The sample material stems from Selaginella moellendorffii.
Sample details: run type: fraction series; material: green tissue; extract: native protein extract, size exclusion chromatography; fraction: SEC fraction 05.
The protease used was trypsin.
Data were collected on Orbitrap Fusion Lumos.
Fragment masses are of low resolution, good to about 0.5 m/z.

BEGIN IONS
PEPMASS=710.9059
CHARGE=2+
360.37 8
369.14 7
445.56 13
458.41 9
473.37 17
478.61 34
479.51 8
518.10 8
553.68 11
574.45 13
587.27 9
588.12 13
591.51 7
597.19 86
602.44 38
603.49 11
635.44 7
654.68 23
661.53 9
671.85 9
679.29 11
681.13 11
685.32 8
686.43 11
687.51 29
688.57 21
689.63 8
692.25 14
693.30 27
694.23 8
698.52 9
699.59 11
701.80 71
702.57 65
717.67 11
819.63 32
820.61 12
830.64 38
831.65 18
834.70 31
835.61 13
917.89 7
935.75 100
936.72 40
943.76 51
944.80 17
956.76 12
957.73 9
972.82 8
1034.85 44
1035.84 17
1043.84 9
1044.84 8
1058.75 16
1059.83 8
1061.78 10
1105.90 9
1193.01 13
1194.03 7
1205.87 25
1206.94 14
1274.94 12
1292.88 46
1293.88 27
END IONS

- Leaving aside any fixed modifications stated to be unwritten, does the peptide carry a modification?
  No, there is none to report.

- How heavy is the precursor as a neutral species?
  1419.797 Da, where the mass equals 2 times (m/z − 1.00728).

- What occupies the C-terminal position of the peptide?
  K (lysine).

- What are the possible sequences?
  LDSAVTFLEGLKK (confidence 0.99)

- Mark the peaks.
  369.14 [b4-H2O]; 445.56 [y4]; 458.41 [a5]; 518.10 [y9++]; 553.68 [y10++]; 574.45 [y5]; 587.27 [b6]; 597.19 [y11++]; 654.68 [y12++]; 687.51 [y6]; 701.80 [prec-H2O++]; 834.70 [y7]; 835.61 [y7 13C]; 917.89 [y8-H2O]; 935.75 [y8]; 936.72 [y8 13C]; 1034.85 [y9]; 1035.84 [y9 13C]; 1105.90 [y10]; 1193.01 [y11]; 1194.03 [y11 13C]; 1274.94 [b12]